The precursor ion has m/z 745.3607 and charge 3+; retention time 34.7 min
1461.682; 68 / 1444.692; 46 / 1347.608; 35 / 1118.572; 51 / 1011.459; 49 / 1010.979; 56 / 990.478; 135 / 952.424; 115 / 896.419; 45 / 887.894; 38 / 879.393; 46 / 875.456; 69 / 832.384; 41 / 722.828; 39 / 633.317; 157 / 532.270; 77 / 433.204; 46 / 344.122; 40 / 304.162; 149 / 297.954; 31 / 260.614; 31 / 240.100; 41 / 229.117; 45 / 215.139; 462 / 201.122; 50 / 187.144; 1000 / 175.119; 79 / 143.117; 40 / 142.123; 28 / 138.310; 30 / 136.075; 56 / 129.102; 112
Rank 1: TLVEQCVNNDKDELTVEER, almost certain, 99%
Modified residues: none
Molecular formula: C91H152N26O37S
Error: +3.1 ppm
Annotated peaks: 175.12 [y1 +R], 304.16 [y2 +E], 433.20 [y3 +E], 532.27 [y4 +V], 633.32 [y5 +T], 875.46 [y7 +EL], 990.48 [y8 +D], 1118.57 [y9 +K], 1461.68 [y12 +NND], 832.38 [y14++ +CV], 896.42 [y15++ +Q], 215.14 [b2 +TL], 722.83 [y12-NH3++], 887.89 [y15-NH3++], 952.42 [y16-NH3++], 187.14 [a2], 201.12 [int TV], 229.12 [int VE], 344.12 [int NND]

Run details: Species: Plasmodium falciparum 3D7. Digested with trypsin. Data acquired on Q Exactive HF.